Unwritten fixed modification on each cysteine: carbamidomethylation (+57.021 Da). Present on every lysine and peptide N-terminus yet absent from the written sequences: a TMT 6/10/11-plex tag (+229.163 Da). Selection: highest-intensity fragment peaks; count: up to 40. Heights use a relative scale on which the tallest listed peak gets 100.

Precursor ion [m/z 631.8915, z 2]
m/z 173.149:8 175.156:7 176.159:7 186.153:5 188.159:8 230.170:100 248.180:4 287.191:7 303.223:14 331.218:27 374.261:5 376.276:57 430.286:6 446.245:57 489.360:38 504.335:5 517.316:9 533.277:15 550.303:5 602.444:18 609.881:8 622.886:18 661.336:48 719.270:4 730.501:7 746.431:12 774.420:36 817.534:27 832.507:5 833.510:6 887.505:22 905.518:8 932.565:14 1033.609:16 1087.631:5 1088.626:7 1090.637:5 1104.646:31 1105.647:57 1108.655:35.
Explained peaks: 230.17 (intact tag); 303.22 (a1); 331.22 (b1); 376.28 (y1); 446.25 (b2); 489.36 (y2); 533.28 (b3); 602.44 (y3); 622.89 (prec-H2O(2+)); 661.34 (b4); 730.50 (y4); 774.42 (b5); 817.53 (y5); 887.51 (b6); 932.57 (y6)
Peptide candidates:
1. TDSQILK (confidence 95%)
Modified residues: only the fixed ones; Formula: C50[13C]8H101N11[15N]2O17; Calculated monoisotopic mass: 1261.7647 Da; Precursor mass error: +2.9 ppm; Share of listed intensity explained: 64%; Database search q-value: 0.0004; Precursor neutral mass: 1261.768 Da; Residues whose order the peaks leave open: none

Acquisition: Organisms in this study: Homo sapiens and Mus musculus. Conditions of this sample: method: TMT isobaric labelling, high pH reversed-phase fractionation, nanoLC-MS/MS DDA; fraction: fraction 11. enzyme=trypsin. Dissociation method: HCD.